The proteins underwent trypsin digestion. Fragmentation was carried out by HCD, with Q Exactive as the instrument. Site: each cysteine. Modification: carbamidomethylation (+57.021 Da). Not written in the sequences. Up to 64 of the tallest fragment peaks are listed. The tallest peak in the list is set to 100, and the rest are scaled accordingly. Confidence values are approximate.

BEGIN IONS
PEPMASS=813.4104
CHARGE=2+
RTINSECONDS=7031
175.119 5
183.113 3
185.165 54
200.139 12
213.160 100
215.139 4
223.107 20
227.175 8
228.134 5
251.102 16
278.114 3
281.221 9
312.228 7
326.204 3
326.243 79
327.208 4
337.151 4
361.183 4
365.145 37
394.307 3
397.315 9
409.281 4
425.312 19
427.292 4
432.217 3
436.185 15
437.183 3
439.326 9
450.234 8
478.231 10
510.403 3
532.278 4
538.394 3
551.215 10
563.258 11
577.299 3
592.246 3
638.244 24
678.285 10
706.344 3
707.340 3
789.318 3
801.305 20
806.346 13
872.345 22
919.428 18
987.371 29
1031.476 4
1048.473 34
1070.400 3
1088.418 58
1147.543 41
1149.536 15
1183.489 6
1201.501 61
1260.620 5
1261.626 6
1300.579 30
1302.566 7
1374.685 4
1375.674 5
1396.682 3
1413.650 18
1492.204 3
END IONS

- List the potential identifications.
  VLLVLTDAYSDCEK
Confidence: 0.99
Close rivals: none

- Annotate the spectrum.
  185.17 (a2); 213.16 (b2); 215.14 (LT internal); 227.18 (LL internal); 326.24 (b3); 397.32 (a4); 425.31 (b4); 427.29 (LVLT internal); 436.19 (y3); 439.33 (LLVL internal); 510.40 (a5); 538.39 (b5); 551.22 (y4); 592.25 (y10-H2O++); 638.24 (y5); 801.31 (y6); 872.35 (y7); 987.37 (y8); 1070.40 (y9-H2O); 1088.42 (y9); 1183.49 (y10-H2O); 1201.50 (y10); 1300.58 (y11); 1413.65 (y12)
Looks chimeric with: SYNIVELQDMAGER/2 at m/z 812.89, with 175.12 (y1); 251.10 (b2); 361.18 (y3); 365.15 (b3); 432.22 (y4); 478.23 (b4); 563.26 (y5); 577.30 (b5); 678.29 (y6); 706.34 (b6); 806.35 (y7); 919.43 (y8); 1048.47 (y9); 1147.54 (y10); 1260.62 (y11)